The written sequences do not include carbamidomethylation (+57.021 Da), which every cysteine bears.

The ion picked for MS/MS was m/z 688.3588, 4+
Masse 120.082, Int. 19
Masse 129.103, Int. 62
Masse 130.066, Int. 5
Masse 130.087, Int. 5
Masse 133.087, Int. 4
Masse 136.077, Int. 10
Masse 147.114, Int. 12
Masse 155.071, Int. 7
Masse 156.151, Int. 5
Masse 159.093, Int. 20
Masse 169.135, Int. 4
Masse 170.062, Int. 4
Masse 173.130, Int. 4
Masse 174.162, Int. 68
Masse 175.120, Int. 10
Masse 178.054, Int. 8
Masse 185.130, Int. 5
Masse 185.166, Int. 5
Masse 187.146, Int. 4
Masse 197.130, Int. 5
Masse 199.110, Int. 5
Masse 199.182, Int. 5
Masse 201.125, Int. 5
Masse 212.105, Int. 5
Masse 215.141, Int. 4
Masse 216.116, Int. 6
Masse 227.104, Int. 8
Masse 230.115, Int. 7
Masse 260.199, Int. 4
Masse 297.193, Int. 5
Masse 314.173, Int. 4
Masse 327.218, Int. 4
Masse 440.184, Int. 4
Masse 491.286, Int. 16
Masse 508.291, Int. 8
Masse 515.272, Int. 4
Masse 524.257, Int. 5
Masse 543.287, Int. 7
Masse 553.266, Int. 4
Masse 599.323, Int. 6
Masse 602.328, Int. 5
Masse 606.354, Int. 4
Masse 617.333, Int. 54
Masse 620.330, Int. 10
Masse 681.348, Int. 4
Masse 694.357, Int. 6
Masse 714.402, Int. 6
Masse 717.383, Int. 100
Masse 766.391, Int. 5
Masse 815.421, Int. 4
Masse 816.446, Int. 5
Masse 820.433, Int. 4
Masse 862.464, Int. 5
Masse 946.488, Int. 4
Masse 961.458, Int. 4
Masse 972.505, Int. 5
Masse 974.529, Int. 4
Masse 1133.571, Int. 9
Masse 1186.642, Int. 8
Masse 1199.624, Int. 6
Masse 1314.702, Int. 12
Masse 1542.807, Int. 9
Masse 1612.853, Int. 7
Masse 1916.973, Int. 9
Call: AGTIGQTHLLGHQLDSFGTVPESGSLK
Match probability: 0.99
Elemental formula: C120H192N34O40; Monoisotopic mass: 2749.4035 Da; Intensity explained: 45%; Cleavages seen: 14 of 26; From protein: Rab11 family-interacting protein 2 (RAB11FIP2, Q7L804); Organism: Homo sapiens; Observed mass: 2749.406 Da; Order not fixed by the main ion series: A1-T3, I4-H8, L9-H12, G18-T19, S23-S25
Fragment annotation: y7 at 717.383; y1-H2O at 129.103; imm F at 120.082; y5 at 491.286; b13 at 1314.702; y1 at 147.114; y6 at 620.330; b19-H2O at 1916.973; b15 at 1542.807; b12 at 1186.642; b3 at 230.115; b14++ at 714.402; y1-NH3 at 130.087; b8 at 766.391; b3-H2O at 212.105; y8 at 816.446; b16++ at 815.421; y2 at 260.199; y10 at 974.529

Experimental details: The analysed material came from Homo sapiens. Sample conditions: strain: Jurkat clone E6-1; material: cells; medium: RPMI-1640 with 10% FBS. Proteins were proteolysed with trypsin. Data were collected on Q Exactive. Peaks come from MaxQuant's processed lists, in which most multiply charged fragments are given as 1+.